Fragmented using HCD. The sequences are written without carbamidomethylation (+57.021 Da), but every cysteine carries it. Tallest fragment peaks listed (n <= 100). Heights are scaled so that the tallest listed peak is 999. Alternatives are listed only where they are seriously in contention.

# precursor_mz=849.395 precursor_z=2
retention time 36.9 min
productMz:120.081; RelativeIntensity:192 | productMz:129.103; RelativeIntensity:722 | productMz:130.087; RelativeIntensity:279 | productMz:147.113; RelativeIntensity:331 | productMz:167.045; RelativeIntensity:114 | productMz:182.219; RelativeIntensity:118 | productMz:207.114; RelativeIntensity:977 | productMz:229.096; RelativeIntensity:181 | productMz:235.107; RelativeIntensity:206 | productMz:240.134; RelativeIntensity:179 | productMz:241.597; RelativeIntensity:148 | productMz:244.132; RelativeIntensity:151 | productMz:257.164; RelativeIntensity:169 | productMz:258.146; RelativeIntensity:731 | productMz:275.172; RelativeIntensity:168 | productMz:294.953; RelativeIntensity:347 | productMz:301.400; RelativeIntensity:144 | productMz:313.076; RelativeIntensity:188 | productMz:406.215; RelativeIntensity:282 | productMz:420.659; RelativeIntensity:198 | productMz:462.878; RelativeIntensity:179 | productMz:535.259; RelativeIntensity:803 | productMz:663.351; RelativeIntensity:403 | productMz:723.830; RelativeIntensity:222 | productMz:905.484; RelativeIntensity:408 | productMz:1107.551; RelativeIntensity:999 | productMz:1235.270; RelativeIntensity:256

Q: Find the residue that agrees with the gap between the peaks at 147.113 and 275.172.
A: The spacing of 128.059 matches glutamine (Q), whose residue mass is 128.059.

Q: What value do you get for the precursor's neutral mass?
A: The neutral mass is 1696.775 Da, from (m/z − 1.00728) × 2.

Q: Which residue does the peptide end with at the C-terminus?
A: Lysine, i.e. K.

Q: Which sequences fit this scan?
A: SFNNQSDLEKEMQK
Certainty: near certain, 99%
Other candidates: none close

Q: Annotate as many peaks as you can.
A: 120.081 = imm. F; 129.103 = y(1)-H2O; 130.087 = y(1)-NH3; 147.113 = y(1); 207.114 = a(2); 229.096 = internal NN; 235.107 = b(2); 257.164 = y(2)-H2O; 258.146 = y(2)-NH3; 275.172 = y(2); 406.215 = y(3); 535.259 = y(4); 663.351 = y(5); 723.830 = y(12)-NH3++; 905.484 = y(7); 1107.551 = y(9)

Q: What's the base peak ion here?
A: That peak, m/z 1107.551, is y(9): the last 9 residues (SDLEKEMQK), charge 1+.

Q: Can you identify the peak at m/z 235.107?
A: The ion b(2) accounts for m/z 235.107: the first 2 residues (SF), charge 1+.

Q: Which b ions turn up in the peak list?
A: b2.

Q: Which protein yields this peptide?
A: DNA primase small subunit (PRIM1, P49642), residues 59 to 72.